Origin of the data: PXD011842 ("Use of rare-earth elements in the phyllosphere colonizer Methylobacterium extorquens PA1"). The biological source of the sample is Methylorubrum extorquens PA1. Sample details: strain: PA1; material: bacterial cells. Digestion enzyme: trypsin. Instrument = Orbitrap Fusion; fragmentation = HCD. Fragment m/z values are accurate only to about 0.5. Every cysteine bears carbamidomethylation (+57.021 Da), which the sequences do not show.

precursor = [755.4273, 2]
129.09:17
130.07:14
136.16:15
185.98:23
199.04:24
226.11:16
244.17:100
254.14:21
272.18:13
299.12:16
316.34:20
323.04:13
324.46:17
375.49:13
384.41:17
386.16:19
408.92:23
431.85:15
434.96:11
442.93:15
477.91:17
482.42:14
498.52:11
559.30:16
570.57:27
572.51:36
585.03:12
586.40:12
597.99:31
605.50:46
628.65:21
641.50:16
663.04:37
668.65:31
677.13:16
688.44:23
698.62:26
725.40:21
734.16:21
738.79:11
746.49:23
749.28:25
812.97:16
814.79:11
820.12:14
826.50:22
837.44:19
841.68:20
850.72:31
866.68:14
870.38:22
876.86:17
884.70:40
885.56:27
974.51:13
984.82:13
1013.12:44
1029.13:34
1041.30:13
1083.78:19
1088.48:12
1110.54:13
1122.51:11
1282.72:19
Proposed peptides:
  (carb)-AAIQAKPDAILMPK (0.85)
PTMs: carbamylation on the N-terminus; Chemical formula: C67H116N18O19S; Error: +1.0 ppm; Intensity explained: 26%; Bonds covered: 6 of 13; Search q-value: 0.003
Interpreted peaks:
  244.17 y2
  884.70 y8
  442.93 y8^2+
  1083.78 y10
  663.04 y12^2+
  698.62 y13^2+
  185.98 b2
  299.12 b3
  129.09 y1-H2O
  226.11 y2-H2O
  746.49 precursor-H2O^2+
  885.56 y8 isotope